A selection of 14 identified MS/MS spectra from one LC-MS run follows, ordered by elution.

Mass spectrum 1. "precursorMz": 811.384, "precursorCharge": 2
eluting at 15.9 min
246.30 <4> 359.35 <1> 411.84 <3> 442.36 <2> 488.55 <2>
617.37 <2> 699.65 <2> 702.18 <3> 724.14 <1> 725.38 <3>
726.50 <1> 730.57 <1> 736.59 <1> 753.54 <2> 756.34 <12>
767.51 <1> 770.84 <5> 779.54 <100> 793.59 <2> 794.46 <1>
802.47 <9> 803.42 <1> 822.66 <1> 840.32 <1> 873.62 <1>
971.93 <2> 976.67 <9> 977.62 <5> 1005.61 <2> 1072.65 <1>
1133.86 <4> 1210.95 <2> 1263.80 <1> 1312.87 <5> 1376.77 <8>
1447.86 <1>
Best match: (tmt)-EEEQQM(ox)LQDAR (very likely)
Formula: C62[13C]4H109N18[15N]O26S | Calculated mass: 1620.7616 Da | Explained intensity: 12% | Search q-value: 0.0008 | Protein match: Protein phosphatase 1 regulatory subunit 12B (Ppp1r12b, Q8BG95) | Precursor neutral mass: 1620.753 Da
Peak labels: 246.30 [y2] | 359.35 [b1] | 617.37 [b3] | 1376.77 [b9] | 802.47 [precursor-18^2+]

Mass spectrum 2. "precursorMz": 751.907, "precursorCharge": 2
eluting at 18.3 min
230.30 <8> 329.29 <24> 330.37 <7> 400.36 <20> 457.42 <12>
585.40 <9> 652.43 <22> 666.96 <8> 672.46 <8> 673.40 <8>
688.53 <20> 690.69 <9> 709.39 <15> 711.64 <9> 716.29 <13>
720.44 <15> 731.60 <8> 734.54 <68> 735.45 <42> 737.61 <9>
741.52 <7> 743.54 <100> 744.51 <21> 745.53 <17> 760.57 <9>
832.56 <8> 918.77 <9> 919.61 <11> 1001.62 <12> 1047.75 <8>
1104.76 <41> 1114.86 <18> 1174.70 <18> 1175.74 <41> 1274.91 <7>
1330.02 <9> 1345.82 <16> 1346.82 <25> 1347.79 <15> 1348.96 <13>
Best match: (tmt)-VAGQSSPSGIQSR (near certain)
Formula: C59[13C]4H108N19[15N]O22 | Calculated mass: 1501.8052 Da | Explained intensity: 16% | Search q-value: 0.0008 | Protein match: FYN-binding protein 1 (Fyb1, O35601) | Precursor neutral mass: 1501.799 Da
Peak labels: 744.51 [y7] | 1174.70 [y12] | 329.29 [b1] | 400.36 [b2] | 457.42 [b3] | 585.40 [b4] | 672.46 [b5] | 741.52 [b6-18]

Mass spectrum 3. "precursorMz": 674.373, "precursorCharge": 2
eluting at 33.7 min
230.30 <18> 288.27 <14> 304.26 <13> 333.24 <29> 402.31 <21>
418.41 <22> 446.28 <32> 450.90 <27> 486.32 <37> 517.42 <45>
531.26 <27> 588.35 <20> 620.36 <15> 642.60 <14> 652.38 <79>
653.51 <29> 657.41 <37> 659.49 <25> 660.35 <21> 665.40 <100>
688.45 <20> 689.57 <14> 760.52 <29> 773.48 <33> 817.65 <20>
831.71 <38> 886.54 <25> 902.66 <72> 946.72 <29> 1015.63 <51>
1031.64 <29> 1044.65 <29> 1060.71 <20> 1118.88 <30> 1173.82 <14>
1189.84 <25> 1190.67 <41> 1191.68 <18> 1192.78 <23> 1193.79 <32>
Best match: (tmt)-SEAAASATAALR (near certain)
Formula: C53[13C]4H99N16[15N]O20 | Calculated mass: 1346.7357 Da | Explained intensity: 39% | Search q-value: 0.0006 | Protein match: Junction-mediating and -regulatory protein (Jmy, Q9QXM1) | Precursor neutral mass: 1346.731 Da
Peak labels: 288.27 [y2] | 760.52 [y8] | 831.71 [y9] | 902.66 [y10] | 1031.64 [y11] | 446.28 [b2] | 517.42 [b3] | 588.35 [b4] | 659.49 [b5] | 817.65 [b7] | 1060.71 [b10] | 1173.82 [b11] | 418.41 [a2] | 665.40 [precursor-18^2+]

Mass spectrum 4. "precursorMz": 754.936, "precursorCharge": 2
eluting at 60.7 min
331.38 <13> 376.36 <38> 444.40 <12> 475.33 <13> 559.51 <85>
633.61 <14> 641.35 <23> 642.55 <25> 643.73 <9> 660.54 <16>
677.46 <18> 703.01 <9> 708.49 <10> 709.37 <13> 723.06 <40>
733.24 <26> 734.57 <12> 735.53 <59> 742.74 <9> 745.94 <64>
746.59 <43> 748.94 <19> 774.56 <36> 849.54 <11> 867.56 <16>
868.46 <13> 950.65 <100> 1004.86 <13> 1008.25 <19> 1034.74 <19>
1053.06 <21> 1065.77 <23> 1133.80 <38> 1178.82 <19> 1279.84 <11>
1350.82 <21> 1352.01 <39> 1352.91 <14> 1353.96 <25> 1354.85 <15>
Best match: (tmt)-TLDTNPYVK(tmt) (near certain)
Formula: C63[13C]8H115N13[15N]2O20 | Calculated mass: 1507.8652 Da | Explained intensity: 56% | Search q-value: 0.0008 | Protein match: Mitochondrial inner membrane protease ATP23 homolog (Atp23, Q9CWQ3) | Precursor neutral mass: 1507.857 Da
Peak labels: 376.36 [y1] | 735.53 [y4] | 849.54 [y5] | 950.65 [y6] | 1065.77 [y7] | 1178.82 [y8] | 331.38 [b1] | 444.40 [b2] | 559.51 [b3] | 660.54 [b4] | 774.56 [b5] | 1034.74 [b7] | 1133.80 [b8] | 642.55 [b4-18] | 745.94 [precursor-18^2+] | 643.73 [b4-18 iso1]

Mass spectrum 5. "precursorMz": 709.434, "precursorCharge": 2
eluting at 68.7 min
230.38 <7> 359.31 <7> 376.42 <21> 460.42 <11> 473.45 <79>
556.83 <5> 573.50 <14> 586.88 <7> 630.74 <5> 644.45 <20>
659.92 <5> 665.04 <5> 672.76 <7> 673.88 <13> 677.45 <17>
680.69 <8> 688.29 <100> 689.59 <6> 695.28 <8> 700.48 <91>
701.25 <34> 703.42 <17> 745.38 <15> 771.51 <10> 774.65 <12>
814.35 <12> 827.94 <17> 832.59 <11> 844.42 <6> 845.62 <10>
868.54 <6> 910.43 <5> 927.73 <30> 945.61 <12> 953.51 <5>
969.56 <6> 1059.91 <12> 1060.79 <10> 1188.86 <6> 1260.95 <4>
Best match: (tmt)-ETLATSIPK(tmt) (near certain)
Formula: C58[13C]8H114N12[15N]2O19 | Calculated mass: 1416.8594 Da | Explained intensity: 50% | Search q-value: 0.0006 | Protein match: Nascent polypeptide-associated complex subunit alpha, muscle-specific form (Naca, P70670) | Precursor neutral mass: 1416.853 Da
Peak labels: 376.42 [y1] | 473.45 [y2] | 774.65 [y5] | 845.62 [y6] | 1059.91 [y8] | 359.31 [b1] | 460.42 [b2] | 573.50 [b3] | 644.45 [b4] | 832.59 [b6] | 945.61 [b7] | 927.73 [b7-18] | 700.48 [precursor-18^2+] | 1060.79 [y8 iso1]

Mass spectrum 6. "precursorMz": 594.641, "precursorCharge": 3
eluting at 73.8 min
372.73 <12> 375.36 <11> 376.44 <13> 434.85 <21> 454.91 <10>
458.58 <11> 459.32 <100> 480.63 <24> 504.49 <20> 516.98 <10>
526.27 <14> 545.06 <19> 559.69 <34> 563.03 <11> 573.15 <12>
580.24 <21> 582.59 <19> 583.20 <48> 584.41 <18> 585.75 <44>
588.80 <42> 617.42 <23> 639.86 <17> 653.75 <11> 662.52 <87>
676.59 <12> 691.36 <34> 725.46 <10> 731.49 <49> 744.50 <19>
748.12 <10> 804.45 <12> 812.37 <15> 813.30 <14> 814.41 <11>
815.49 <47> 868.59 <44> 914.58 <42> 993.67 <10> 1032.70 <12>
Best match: (tmt)-NDPMGAVHNIESLR (near certain)
Formula: C72[13C]4H125N22[15N]O24S | Calculated mass: 1780.9093 Da | Explained intensity: 63% | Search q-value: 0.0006 | Protein match: Mitochondrial chaperone BCS1 (Bcs1l, Q9CZP5) | Precursor neutral mass: 1780.901 Da
Peak labels: 375.36 [y3] | 504.49 [y4] | 617.42 [y5] | 731.49 [y6] | 868.59 [y7] | 434.85 [y7^2+] | 662.52 [y12^2+] | 480.63 [y13^3+] | 459.32 [b2] | 744.50 [b5] | 815.49 [b6] | 914.58 [b7] | 526.27 [b8^2+] | 583.20 [b9^2+] | 639.86 [b10^2+] | 748.12 [b12^2+] | 804.45 [b13^2+] | 588.80 [precursor-18^3+]

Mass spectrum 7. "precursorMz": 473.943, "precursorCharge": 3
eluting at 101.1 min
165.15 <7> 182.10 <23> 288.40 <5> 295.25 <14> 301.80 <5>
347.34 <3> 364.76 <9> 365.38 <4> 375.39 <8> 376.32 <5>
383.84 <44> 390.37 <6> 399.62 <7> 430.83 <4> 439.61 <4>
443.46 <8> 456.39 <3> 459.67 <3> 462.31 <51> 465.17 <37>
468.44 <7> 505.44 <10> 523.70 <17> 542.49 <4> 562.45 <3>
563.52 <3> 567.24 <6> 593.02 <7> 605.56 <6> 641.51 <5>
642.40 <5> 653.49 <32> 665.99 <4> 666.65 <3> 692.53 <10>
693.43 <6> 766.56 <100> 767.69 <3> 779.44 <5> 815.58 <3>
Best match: (tmt)-VVNVSSMVSLR (very likely)
Formula: C58[13C]4H111N16[15N]O18S | Calculated mass: 1418.8118 Da | Explained intensity: 26% | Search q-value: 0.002 | Protein match: Carbonyl reductase [NADPH] 1 (Cbr1, P48758) | Precursor neutral mass: 1418.807 Da
Peak labels: 288.40 [y2] | 375.39 [y3] | 605.56 [y5] | 692.53 [y6] | 779.44 [y7] | 390.37 [y7^2+] | 542.49 [b3] | 641.51 [b4] | 364.76 [b5^2+] | 815.58 [b6] | 523.70 [b8^2+] | 456.39 [y4-18] | 465.17 [b7-18^2+] | 693.43 [y6 iso1]

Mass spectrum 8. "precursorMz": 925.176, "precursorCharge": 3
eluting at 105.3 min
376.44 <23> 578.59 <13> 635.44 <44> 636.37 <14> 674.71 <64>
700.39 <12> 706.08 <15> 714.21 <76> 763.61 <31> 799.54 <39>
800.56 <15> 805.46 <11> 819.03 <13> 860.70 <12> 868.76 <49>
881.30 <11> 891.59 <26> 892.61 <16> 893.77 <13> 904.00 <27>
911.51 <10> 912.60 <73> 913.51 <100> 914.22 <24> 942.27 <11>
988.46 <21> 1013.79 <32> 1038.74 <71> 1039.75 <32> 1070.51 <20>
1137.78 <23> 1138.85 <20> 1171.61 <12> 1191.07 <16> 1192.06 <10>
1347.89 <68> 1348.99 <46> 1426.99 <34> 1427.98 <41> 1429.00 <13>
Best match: (tmt)-NENLVITGNNQPIVFQQGTTK(tmt) (near certain)
Formula: C116[13C]8H203N31[15N]2O38 | Calculated mass: 2772.5176 Da | Explained intensity: 75% | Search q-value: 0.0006 | Protein match: Beta-sarcoglycan (Sgcb, P82349) | Precursor neutral mass: 2772.506 Da
Peak labels: 376.44 [y1] | 578.59 [y3] | 635.44 [y4] | 763.61 [y5] | 891.59 [y6] | 1038.74 [y7] | 1137.78 [y8] | 1347.89 [y10] | 674.71 [y10^2+] | 881.30 [y14^2+] | 988.46 [y16^2+] | 700.39 [b4] | 799.54 [b5] | 912.60 [b6] | 1013.79 [b7] | 1426.99 [b11] | 714.21 [b11^2+] | 819.03 [b13^2+] | 868.76 [b14^2+] | 942.27 [b15^2+] | 1070.51 [b17^2+] | 636.37 [y4 iso1] | 800.56 [b5 iso1] | 892.61 [y6 iso1] | 1039.75 [y7 iso1] | 1138.85 [y8 iso1] | 1348.99 [y10 iso1]

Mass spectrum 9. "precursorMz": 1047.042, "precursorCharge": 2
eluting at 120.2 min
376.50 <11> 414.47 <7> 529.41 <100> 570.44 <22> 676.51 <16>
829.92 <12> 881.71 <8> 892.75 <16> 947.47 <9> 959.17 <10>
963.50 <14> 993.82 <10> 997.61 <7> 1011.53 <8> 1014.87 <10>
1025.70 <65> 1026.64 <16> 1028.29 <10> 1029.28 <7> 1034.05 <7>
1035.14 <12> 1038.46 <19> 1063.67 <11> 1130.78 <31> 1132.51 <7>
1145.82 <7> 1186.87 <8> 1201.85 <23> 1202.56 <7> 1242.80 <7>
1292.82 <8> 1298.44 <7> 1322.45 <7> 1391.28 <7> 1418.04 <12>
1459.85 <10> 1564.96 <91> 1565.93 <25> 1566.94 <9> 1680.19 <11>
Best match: (tmt)-ALDFSEAPSFTQPLANR (very likely)
Formula: C91[13C]4H146N23[15N]O29 | Calculated mass: 2092.0792 Da | Explained intensity: 56% | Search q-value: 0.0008 | Protein match: Myosin-binding protein C, cardiac-type (Mybpc3, O70468) | Precursor neutral mass: 2092.069 Da
Peak labels: 570.44 [y5] | 1130.78 [y10] | 1201.85 [y11] | 1418.04 [y13] | 1564.96 [y14] | 1680.19 [y15] | 414.47 [b2] | 529.41 [b3] | 676.51 [b4] | 892.75 [b6] | 963.50 [b7] | 1038.46 [precursor-18^2+] | 1565.93 [y14 iso1]

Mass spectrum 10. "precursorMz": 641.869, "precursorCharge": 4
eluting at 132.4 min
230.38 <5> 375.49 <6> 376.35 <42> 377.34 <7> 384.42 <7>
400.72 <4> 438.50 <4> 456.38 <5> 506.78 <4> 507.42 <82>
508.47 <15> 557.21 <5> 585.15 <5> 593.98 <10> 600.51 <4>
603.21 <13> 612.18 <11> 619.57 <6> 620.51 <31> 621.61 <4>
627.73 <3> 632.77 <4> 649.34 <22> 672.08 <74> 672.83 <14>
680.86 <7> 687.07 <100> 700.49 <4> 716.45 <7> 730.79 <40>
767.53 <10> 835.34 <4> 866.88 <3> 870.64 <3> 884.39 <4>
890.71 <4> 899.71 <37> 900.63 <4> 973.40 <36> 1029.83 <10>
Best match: (tmt)-VLEEVADK(tmt)PQTEFLMK(tmt) (near certain)
Formula: C108[13C]12H197N22[15N]3O33S | Calculated mass: 2563.4540 Da | Explained intensity: 58% | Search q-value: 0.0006 | Protein match: Tripartite motif-containing protein 72 (Trim72, Q1XH17) | Precursor neutral mass: 2563.447 Da
Peak labels: 376.35 [y1] | 507.42 [y2] | 620.51 [y3] | 767.53 [y4] | 384.42 [y4^2+] | 612.18 [y8^2+] | 700.49 [b4] | 870.64 [b6] | 672.08 [b8^2+] | 835.34 [b11^2+] | 899.71 [b12^2+] | 973.40 [b13^2+] | 1029.83 [b14^2+] | 890.71 [b12-18^2+] | 377.34 [y1 iso1] | 508.47 [y2 iso1] | 621.61 [y3 iso1]

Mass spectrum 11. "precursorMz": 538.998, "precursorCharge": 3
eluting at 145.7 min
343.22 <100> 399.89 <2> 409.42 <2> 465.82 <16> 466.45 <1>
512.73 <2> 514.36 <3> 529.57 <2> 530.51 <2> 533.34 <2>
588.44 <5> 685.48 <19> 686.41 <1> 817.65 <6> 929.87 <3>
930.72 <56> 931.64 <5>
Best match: (tmt)-VVEFLLPPDK(tmt) (very likely)
Formula: C72[13C]8H129N13[15N]2O19 | Calculated mass: 1613.9798 Da | Explained intensity: 95% | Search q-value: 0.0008 | Protein match: Perilipin-1 (Plin1, Q8CGN5) | Precursor neutral mass: 1613.972 Da
Peak labels: 588.44 [y3] | 685.48 [y4] | 343.22 [y4^2+] | 399.89 [y5^2+] | 817.65 [b5] | 409.42 [b5^2+] | 930.72 [b6] | 465.82 [b6^2+] | 514.36 [b7^2+] | 529.57 [a3] | 931.64 [b6 iso1]

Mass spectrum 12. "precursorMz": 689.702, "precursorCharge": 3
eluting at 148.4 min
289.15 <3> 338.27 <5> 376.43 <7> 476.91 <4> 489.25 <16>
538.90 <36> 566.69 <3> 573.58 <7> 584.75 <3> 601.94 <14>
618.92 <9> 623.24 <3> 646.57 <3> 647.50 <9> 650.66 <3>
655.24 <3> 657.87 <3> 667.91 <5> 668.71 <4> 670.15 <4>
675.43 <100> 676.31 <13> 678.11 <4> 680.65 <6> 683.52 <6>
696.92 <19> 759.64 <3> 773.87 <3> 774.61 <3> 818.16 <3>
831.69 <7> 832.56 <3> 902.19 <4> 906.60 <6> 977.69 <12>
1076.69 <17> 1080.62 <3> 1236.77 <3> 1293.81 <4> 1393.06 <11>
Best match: (tmt)-ILDGMFAVC(cam)GVPDSK(tmt) (near certain)
Formula: C86[13C]8H153N19[15N]2O26S2 | Calculated mass: 2066.0946 Da | Explained intensity: 73% | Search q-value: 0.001 | Protein match: Histidine--tRNA ligase, cytoplasmic (Hars1, Q61035) | Precursor neutral mass: 2066.084 Da
Peak labels: 376.43 [y1] | 675.43 [y4] | 338.27 [y4^2+] | 774.61 [y5] | 831.69 [y6] | 655.24 [y10^2+] | 759.64 [b5] | 906.60 [b6] | 977.69 [b7] | 489.25 [b7^2+] | 1076.69 [b8] | 538.90 [b8^2+] | 1236.77 [b9] | 618.92 [b9^2+] | 1293.81 [b10] | 647.50 [b10^2+] | 696.92 [b11^2+] | 676.31 [y4 iso1] | 832.56 [y6 iso1]

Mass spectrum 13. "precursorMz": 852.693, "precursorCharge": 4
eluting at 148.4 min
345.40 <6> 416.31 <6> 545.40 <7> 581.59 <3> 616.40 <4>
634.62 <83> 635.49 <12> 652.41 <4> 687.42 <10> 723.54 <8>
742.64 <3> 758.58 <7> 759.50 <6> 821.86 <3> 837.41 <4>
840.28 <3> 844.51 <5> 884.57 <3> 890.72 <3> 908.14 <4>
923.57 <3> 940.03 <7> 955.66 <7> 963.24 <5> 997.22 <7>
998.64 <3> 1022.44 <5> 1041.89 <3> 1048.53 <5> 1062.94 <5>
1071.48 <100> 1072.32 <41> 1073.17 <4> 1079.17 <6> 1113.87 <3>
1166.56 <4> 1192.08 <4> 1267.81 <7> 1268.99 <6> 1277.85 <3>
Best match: (tmt)-QAEAILSNQEYTLAHLEPPDSLAAAEAGIR (very likely)
Formula: C146[13C]4H240N39[15N]O50 | Calculated mass: 3406.7572 Da | Explained intensity: 58% | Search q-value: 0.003 | Protein match: Spectrin beta chain, erythrocytic (Sptb, P15508) | Precursor neutral mass: 3406.743 Da
Peak labels: 345.40 [y3] | 416.31 [y4] | 545.40 [y5] | 616.40 [y6] | 687.42 [y7] | 758.58 [y8] | 1267.81 [y13] | 634.62 [y13^2+] | 742.64 [b5] | 1071.48 [b17^2+] | 1268.99 [y13 iso1]

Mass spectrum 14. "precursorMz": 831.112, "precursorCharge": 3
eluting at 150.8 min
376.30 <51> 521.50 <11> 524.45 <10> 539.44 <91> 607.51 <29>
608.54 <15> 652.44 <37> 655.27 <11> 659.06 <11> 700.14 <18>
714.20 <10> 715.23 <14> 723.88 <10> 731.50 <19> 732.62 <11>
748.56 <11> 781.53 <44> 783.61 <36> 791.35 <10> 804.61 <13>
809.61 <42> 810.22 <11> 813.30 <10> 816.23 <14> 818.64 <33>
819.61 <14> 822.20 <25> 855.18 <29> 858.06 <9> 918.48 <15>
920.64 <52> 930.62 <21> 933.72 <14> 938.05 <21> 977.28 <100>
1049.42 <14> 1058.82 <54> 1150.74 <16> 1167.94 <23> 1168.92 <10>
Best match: (tmt)-ATSEISPAQVQGYFMLYK(tmt) (very likely)
Formula: C109[13C]8H181N23[15N]2O32S | Calculated mass: 2490.3234 Da | Explained intensity: 66% | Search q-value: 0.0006 | Protein match: Mitochondrial chaperone BCS1 (Bcs1l, Q9CZP5) | Precursor neutral mass: 2490.314 Da
Peak labels: 376.30 [y1] | 539.44 [y2] | 652.44 [y3] | 783.61 [y4] | 930.62 [y5] | 1150.74 [y7] | 731.50 [b5] | 818.64 [b6] | 607.51 [b10^2+] | 700.14 [b12^2+] | 781.53 [b13^2+] | 855.18 [b14^2+] | 920.64 [b15^2+] | 977.28 [b16^2+] | 1058.82 [b17^2+] | 732.62 [b5 iso1] | 819.61 [b6 iso1]

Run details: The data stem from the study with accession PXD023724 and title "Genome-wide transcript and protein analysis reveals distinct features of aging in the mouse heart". Sample organism: Mus musculus. Whole hearts lysed in SDS buffer, reduced/alkylated, methanol/chloroform precipitated, Lys-C/trypsin digested, TMT 10-plex labelled, basic reversed-phase fractionated into 24 fractions, LC-MS/MS on Orbitrap Fusion. Sample details: strain: Diversity Outbred; material: heart; mixed in run: 10 mice of ages 6, 12 and 18 months, both sexes. For digestion, trypsin was used. Fragmentation was carried out by CID, with Orbitrap Fusion as the instrument. Fragment masses are of low resolution, good to about 0.5 m/z.